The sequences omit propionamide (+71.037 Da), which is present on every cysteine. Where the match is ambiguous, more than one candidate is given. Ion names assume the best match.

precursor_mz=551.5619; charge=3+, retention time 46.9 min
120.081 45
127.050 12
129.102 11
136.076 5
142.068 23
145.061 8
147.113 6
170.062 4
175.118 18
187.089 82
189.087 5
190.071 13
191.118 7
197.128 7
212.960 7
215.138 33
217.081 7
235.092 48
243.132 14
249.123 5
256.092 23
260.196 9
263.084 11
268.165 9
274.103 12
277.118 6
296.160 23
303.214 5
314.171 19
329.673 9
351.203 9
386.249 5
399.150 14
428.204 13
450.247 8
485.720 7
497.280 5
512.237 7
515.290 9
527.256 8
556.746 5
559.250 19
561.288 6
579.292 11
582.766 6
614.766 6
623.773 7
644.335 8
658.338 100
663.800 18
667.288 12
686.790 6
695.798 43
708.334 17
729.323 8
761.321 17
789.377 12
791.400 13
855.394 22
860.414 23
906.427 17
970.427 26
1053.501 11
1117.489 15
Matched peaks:
175.12  y1
303.21  y2
450.25  y3
579.29  y4
708.33  y5
855.39  y6
428.20  y6^2
970.43  y7
485.72  y7^2
1117.49  y8
559.25  y8^2
623.77  y9^2
667.29  y10^2
695.80  y11^2
761.32  y12^2
263.08  b2
386.25  y3-CH4SO
515.29  y4-CH4SO
644.34  y5-CH4SO
791.40  y6-CH4SO
906.43  y7-CH4SO
1053.50  y8-CH4SO
527.26  y8-CH4SO^2
614.77  y9-H2O^2
663.80  y11-CH4SO^2
686.79  y11-H2O^2
729.32  y12-CH4SO^2
235.09  a2
256.09  int(GSE-H2O)
274.10  int(GSE)
120.08  imm. F
Best hit: MMGSEFDFEEM(ox)KR
Assignment confidence: confident
PTMs: oxidation on M11 | Elemental formula: C69H105N17O24S3 | Precursor mass error: -2.5 ppm | Matched intensity: 49% | Backbone bonds with an ion: 12 of 12 | Organism: Bos taurus
Likely co-fragmented peptide: ELAMPGEDLK, charge 2, m/z 551.78; its peaks: y1 147.11, b2 243.13, y2 260.20, b3 314.17, y5 561.29, y6 658.34, y7 789.38, y8 860.41

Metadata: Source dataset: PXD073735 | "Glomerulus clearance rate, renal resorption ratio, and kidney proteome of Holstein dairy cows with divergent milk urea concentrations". Biological source: Bos taurus. The sample: strain: German Holstein; material: kidney cortex and medulla; medium: total mixed ration, 15% crude protein. The protease used was trypsin. MS/MS acquired on Q Exactive HF.